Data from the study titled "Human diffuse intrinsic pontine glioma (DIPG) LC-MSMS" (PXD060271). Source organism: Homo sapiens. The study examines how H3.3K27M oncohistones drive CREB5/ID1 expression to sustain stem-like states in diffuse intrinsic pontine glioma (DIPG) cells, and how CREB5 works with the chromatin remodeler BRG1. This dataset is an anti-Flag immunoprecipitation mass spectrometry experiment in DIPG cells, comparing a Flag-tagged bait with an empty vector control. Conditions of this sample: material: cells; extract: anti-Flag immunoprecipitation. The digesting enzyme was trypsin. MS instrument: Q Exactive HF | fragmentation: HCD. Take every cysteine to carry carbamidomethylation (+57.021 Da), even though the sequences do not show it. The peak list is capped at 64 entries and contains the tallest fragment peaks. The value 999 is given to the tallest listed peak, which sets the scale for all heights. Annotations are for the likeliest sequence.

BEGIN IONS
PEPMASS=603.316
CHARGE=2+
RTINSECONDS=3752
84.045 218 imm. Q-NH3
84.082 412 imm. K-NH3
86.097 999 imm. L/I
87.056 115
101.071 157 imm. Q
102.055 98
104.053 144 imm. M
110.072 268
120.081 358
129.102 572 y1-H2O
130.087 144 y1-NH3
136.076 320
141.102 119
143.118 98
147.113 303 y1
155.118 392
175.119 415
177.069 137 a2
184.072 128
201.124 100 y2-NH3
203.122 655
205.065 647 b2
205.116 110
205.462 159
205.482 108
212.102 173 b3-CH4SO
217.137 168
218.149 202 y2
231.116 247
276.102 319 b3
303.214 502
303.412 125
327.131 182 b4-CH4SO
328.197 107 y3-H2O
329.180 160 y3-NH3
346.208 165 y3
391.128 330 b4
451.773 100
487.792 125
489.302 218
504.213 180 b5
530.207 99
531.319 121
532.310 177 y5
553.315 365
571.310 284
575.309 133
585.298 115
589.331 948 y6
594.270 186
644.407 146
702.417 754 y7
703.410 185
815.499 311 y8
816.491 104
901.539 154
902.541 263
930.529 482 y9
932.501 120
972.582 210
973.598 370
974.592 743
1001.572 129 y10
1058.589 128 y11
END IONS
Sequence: M(+15.99)GADLLGSVQAK
Conf.: confident
PTMs: oxidation on M1; Monoisotopic mass: 1204.6122 Da; Share of listed intensity explained: 50%; Bond coverage: 10 of 11; Precursor neutral mass: 1204.617 Da; Order not shown by the fragments: S8-V9